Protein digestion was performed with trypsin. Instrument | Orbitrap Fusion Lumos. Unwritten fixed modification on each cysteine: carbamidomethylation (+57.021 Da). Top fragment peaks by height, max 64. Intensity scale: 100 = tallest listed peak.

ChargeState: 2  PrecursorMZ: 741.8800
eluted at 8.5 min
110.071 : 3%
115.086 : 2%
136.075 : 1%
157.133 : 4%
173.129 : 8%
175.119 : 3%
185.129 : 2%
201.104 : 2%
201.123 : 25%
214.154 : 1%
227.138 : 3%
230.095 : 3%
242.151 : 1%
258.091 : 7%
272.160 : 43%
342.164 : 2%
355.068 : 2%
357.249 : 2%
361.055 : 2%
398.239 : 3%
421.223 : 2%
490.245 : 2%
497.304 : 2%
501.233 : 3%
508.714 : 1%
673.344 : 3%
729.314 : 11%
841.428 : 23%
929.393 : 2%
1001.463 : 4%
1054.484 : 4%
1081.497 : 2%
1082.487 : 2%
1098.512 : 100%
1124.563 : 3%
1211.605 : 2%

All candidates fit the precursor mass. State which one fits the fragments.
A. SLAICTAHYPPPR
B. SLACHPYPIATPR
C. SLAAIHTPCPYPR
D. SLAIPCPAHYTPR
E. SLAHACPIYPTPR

D. Match counts for b and y ions: 5 for A, 4 for B, 4 for C, 9 for D and 4 for E.

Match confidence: near certain, 99%
Matched peaks: {"110.07": "immonium H", "136.08": "immonium Y", "157.13": "internal LA-CO", "173.13": "a2", "175.12": "y1", "185.13": "internal LA", "201.12": "b2", "230.10": "internal PC-CO", "258.09": "internal PC", "272.16": "b3", "421.22": "y7++", "501.23": "y8++", "673.34": "y5", "841.43": "y7", "1001.46": "y8", "1081.50": "y9-NH3", "1098.51": "y9"}